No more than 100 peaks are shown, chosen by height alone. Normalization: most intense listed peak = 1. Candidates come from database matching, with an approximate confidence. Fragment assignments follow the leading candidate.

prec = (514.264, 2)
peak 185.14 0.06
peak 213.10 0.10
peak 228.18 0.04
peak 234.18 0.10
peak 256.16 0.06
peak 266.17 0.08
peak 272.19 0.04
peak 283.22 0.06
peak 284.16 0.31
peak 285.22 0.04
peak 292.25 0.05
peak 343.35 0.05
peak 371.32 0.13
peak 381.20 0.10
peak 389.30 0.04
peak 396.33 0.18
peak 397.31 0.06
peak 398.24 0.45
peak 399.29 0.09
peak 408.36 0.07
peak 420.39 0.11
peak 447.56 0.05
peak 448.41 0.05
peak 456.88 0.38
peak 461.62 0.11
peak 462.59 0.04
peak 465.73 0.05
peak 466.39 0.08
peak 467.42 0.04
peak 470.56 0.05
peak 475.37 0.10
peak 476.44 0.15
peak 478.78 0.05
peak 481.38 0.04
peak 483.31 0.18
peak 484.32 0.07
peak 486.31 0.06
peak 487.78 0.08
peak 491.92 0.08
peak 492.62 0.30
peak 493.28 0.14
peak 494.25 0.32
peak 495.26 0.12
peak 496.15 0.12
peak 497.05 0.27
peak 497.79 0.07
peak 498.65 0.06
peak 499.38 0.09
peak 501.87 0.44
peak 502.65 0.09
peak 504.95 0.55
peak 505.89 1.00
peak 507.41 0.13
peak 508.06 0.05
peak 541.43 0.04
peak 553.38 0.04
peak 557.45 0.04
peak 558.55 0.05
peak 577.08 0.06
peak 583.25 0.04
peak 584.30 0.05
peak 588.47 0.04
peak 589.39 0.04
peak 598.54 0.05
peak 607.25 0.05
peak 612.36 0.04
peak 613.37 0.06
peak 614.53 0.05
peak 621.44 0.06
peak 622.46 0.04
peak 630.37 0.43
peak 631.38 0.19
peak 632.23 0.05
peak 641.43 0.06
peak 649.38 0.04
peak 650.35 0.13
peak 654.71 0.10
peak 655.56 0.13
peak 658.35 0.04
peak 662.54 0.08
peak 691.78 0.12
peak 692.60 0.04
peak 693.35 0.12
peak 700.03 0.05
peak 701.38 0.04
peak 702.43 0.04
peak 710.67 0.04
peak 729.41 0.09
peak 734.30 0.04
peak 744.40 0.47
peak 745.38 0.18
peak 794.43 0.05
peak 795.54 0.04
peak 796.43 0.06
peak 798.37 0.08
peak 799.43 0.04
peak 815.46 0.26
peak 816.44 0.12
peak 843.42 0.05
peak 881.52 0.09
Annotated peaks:
234.18  y2
420.39  y3
630.37  y5
744.40  y6
815.46  y7
456.88  y8++
213.10  b2
284.16  b3
398.24  b4
794.43  b7
881.52  b8
612.36  y5-H2O
613.37  y5-NH3
266.17  b3-H2O
381.20  b4-NH3
493.28  b5-H2O
494.25  b5-NH3
185.14  a2
256.16  a3
483.31  a5
504.95  p-H2O++
399.29  b4 M+1
495.26  b5-NH3 M+1
631.38  y5 M+1
745.38  y6 M+1
816.44  y7 M+1
Potential peptides:
1. DPANIPWSK (very strong, 99%)
Elemental formula: C47H70N12O14
Calculated mass: 1026.5134 Da
Bonds covered: 7 of 8

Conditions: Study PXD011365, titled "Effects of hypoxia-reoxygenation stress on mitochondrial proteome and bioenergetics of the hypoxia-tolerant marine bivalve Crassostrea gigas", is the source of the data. Sample organism: Magallana gigas. Sample conditions: material: gill mitochondria; extract: phosphoprotein-enriched mitochondrial proteins. Proteins were cut into peptides with trypsin. Low-resolution MS/MS; allow 0.5 m/z on fragment masses.